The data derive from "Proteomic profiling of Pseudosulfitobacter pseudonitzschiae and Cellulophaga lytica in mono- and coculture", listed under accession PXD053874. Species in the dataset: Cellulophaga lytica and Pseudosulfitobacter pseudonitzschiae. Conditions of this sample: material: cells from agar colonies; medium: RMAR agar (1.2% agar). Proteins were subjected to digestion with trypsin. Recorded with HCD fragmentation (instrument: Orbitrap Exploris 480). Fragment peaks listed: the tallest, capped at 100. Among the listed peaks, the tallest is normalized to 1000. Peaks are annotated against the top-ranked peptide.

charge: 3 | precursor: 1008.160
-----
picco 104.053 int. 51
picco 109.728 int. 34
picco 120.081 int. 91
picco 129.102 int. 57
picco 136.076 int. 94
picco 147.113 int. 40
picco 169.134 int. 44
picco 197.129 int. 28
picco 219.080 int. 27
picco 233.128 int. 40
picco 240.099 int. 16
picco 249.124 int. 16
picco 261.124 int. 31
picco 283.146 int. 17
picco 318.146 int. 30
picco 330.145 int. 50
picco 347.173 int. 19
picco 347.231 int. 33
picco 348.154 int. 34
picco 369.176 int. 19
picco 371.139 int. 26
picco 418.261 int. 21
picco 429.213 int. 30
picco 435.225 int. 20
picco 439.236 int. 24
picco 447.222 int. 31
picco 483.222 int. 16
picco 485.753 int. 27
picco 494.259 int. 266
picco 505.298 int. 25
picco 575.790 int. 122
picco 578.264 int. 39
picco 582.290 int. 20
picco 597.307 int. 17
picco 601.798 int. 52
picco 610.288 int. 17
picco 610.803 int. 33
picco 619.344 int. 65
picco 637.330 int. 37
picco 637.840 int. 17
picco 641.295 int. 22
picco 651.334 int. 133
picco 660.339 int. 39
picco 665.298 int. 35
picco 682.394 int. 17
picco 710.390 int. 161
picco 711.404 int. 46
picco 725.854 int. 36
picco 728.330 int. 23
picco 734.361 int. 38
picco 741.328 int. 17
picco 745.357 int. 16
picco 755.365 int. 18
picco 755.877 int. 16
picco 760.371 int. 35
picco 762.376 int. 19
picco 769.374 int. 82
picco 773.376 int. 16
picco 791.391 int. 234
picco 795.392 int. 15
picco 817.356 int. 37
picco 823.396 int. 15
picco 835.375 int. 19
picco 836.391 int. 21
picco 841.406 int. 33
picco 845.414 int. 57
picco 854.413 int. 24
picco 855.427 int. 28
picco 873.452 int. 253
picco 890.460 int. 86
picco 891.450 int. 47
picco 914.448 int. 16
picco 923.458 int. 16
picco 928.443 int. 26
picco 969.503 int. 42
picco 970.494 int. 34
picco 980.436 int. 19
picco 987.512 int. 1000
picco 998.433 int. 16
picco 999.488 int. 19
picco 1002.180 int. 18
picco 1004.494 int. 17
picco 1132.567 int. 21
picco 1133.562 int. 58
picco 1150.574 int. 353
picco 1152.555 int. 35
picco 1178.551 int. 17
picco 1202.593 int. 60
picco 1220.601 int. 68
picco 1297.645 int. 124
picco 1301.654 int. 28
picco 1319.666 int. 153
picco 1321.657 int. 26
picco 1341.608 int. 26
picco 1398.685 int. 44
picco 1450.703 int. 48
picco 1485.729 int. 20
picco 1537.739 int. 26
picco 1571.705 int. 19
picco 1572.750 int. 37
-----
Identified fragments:
* 147.11 = y1 +K
* 347.23 = y3 +SL
* 418.26 = y4 +A
* 505.30 = y5 +S
* 619.34 = y6 +N
* 734.36 = y7 +D
* 791.39 = y8 +G
* 890.46 = y9 +V
* 987.51 = y10 +P
* 494.26 = y10^2
* 1150.57 = y11 +Y
* 575.79 = y11^2
* 1297.65 = y12 +F
* 1398.69 = y13 +T
* 1485.73 = y14 +S
* 1572.75 = y15 +S
* 439.24 = b3 +KFY
* 597.31 = b5 +TG
* 710.39 = b6 +I
* 873.45 = b7 +Y
* 970.49 = b8 +P
* 485.75 = b8^2
* 1133.56 = b9 +Y
* 1220.60 = b10 +S
* 610.80 = b10^2
* 1319.67 = b11 +V
* 660.34 = b11^2
* 1450.70 = b12 +M
* 725.85 = b12^2
* 1537.74 = b13 +S
* 769.37 = b13^2
* 129.10 = y1-H2O
* 773.38 = y8-H2O
* 969.50 = y10-H2O
* 1132.57 = y11-H2O
* 1202.59 = b10-H2O
* 601.80 = b10-H2O^2
* 1301.65 = b11-H2O
* 651.33 = b11-H2O^2
* 760.37 = b13-H2O^2
* 854.41 = b15-H2O^2
* 928.44 = b16-NH3^2
* 682.39 = a6
* 169.13 = int. PV-CO
* 197.13 = int. PV
* 219.08 = int. MS
* 233.13 = int. YP-CO
* 249.12 = int. TF
* 261.12 = int. YP
* 318.15 = int. SVM
* 330.15 = int. PYS-H2O
* 348.15 = int. PYS
* 369.18 = int. PVGD
* 435.23 = int. YTGI
* 447.22 = int. PYSV
* 483.22 = int. PVGDN
* 578.26 = int. PYSVM
* 665.30 = int. PYSVMS
* 104.05 = imm M
* 120.08 = imm F
* 136.08 = imm Y
ID: KFYTGIYPYSVMSSTFYPVGDNSASLK
Match confidence: 0.99
PTMs: none
Share of listed intensity explained: 84%
Backbone bonds with an ion: 22 of 26
Protein: Maf-like protein (Celly_3153, F0RE15)
Location: 114-140
Neutral mass: 3021.458 Da
Order not fixed by the main ion series: K1-Y3, T4-G5, S25-L26